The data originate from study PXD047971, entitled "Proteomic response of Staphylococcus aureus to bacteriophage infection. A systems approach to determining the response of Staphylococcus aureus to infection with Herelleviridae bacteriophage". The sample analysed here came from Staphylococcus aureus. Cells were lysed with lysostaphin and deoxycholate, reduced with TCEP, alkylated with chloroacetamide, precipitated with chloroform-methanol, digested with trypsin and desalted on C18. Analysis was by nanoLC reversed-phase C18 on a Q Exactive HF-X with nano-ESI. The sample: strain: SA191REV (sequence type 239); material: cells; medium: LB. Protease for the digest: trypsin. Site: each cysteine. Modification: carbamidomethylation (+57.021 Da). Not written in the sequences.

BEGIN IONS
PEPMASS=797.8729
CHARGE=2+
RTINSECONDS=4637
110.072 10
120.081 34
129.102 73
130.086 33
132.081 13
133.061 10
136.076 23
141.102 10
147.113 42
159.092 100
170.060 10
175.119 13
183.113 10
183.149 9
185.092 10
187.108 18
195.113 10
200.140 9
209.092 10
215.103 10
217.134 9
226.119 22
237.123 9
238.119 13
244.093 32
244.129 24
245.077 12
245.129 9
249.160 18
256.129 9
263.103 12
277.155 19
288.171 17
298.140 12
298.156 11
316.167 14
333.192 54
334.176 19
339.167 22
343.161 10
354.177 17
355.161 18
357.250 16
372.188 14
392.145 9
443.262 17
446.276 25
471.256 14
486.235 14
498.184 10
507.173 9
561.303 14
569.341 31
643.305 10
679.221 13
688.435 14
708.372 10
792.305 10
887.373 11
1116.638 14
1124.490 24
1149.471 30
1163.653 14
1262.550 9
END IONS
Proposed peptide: KDQVGDDEFDLWK
Conf.: 99%
Monoisotopic mass: 1593.7311 Da
Mass error: +0.1 ppm
Matched intensity: 59%
Bond coverage: 9 of 12
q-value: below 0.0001
Stretches of unproven order: K1-D2, G5-D6, D7-E8
Ion assignments: 120.081 [imm. F], 129.102 [y1-H2O], 130.086 [y1-NH3], 147.113 [y1], 159.092 [imm. W], 226.119 [b2-H2O], 244.093 [int(DQ)], 244.129 [b2], 245.077 [int(DE)], 263.103 [int(FD)], 316.167 [y2-NH3], 333.192 [y2], 343.161 [int(DQV)], 354.177 [b3-H2O], 355.161 [b3-NH3], 372.188 [b3], 392.145 [int(DEF)], 443.262 [a4], 446.276 [y3], 471.256 [b4], 507.173 [int(DDEF)], 561.303 [y4], 643.305 [b6], 708.372 [y5], 887.373 [b8], 1124.490 [y9], 1149.471 [b10], 1262.550 [b11]